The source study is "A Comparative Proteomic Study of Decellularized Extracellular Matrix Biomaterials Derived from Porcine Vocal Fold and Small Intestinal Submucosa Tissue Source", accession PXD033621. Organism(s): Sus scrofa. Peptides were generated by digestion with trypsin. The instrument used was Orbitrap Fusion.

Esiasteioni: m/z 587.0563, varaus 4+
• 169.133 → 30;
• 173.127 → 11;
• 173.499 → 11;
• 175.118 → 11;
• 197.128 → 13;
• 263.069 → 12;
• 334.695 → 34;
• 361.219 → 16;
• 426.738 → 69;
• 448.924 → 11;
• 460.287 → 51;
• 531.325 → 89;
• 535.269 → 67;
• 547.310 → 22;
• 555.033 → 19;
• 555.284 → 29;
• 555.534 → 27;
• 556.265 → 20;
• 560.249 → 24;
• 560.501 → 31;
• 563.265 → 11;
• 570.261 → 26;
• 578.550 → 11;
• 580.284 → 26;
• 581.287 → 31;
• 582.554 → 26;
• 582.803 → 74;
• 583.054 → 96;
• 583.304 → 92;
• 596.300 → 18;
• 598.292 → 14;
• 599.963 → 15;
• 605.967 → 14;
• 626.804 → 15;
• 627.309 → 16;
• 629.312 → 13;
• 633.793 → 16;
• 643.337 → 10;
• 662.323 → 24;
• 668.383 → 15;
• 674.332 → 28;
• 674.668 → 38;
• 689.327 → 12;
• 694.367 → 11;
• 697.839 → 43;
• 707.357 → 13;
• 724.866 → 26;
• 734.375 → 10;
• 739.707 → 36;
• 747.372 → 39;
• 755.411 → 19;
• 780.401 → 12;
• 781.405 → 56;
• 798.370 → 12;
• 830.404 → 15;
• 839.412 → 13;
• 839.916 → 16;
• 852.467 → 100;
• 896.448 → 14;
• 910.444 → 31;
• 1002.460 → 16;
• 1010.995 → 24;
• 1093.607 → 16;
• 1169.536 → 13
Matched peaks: 175.118 = y1 +R, 361.219 = y3 +VS, 460.287 = y4 +V, 531.325 = y5 +A, 668.383 = y6 +H, 334.695 = y6^2+, 755.411 = y7 +S, 852.467 = y8 +P, 426.738 = y8^2+, 1093.607 = y11 +AAV, 547.310 = y11^2+, 1010.995 = y19^2+, 674.332 = y19^3+, 707.357 = y20^3+ +V, 739.707 = y21^3+ +P, 555.033 = y21^4+, 1002.460 = b9, 570.261 = b10^2+ +H, 626.804 = b11^2+ +L, 662.323 = b12^2+ +A, 697.839 = b13^2+ +A, 747.372 = b14^2+ +V, 839.412 = b16^2+ +PS, 629.312 = b18^3+ +HA, 689.327 = b13-17^2+, 830.404 = b16-18^2+, 582.554 = precursor-18^4+, 582.803 = precursor-17^4+, 169.133 = internal-PV-28, 197.128 = internal-PV, 555.284 = y21^4+ isotope, 555.534 = y21^4+ 2nd isotope, 583.054 = precursor-17^4+ isotope, 583.304 = precursor-17^4+ 2nd isotope, 627.309 = b11^2+ isotope, 674.668 = y19^3+ isotope, 839.916 = b16^2+ isotope
Candidate peptides:
1) KPVTEAQSC[+58.0055]HLAAVPSHAVVSR	confident
Mods: carboxymethylation on C9
Chemical formula: C100H165N31O32S
Theoretical neutral mass: 2344.1958 Da
Precursor mass error: +0.1 ppm
Share of listed intensity explained: 70%
Cleavages seen: 15 of 21
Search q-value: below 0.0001
Measured neutral mass: 2344.196 Da
Order not fixed by the main ion series: T4-C9, V20-S21